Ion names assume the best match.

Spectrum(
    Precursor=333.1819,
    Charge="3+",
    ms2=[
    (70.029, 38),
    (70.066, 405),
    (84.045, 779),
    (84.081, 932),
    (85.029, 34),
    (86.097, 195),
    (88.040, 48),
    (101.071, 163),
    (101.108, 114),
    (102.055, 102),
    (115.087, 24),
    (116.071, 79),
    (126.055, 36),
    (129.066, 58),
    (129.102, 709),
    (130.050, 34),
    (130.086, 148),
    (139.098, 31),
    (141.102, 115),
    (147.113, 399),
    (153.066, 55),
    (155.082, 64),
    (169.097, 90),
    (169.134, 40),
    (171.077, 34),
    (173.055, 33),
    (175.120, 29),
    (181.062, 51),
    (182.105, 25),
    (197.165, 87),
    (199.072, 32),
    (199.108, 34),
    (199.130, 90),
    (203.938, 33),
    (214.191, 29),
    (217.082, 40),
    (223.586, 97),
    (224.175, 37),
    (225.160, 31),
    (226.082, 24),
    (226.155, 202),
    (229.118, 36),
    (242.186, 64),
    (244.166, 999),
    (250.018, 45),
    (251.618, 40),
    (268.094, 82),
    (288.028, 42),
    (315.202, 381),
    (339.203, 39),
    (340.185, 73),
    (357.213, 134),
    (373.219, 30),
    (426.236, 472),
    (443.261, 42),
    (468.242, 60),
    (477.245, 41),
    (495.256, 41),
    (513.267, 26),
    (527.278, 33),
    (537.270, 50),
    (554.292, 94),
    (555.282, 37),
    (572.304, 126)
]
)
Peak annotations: 70.066 -> imm. P, 84.045 -> imm. E-H2O, 84.081 -> imm. K-NH3, 86.097 -> imm. L/I, 101.071 -> imm. Q, 101.108 -> a1, 102.055 -> imm. E, 129.102 -> y1-H2O, 130.086 -> y1-NH3, 141.102 -> int(AP-CO), 147.113 -> y1, 169.097 -> int(AP), 199.072 -> int(ES-H2O), 214.191 -> a2, 217.082 -> int(ES), 224.175 -> b2-H2O, 225.160 -> b2-NH3, 226.155 -> y2-H2O, 242.186 -> b2, 244.166 -> y2, 315.202 -> y3, 339.203 -> b3, 426.236 -> y4-NH3, 443.261 -> y4, 468.242 -> b4, 513.267 -> y5-NH3, 527.278 -> a5, 537.270 -> b5-H2O, 555.282 -> b5
Leading candidate: KLN[Ammonia-loss]ESQAPK
Posterior probability: 45%
Competing matches: KLNESQ[Ammonia-loss]APK - 25%; another sequence or form - 30%
The peaks do not settle the modification site.

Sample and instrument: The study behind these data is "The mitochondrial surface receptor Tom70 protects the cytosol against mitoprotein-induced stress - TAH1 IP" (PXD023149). Material from Saccharomyces cerevisiae was analysed. Sample conditions: material: cell lysate; extract: GFP-Trap immunoprecipitate. The enzyme used for digestion was trypsin. Instrument for these spectra: Q Exactive HF. The peak lists were processed by MaxQuant, which moves fragments of known charge to their 1+ m/z.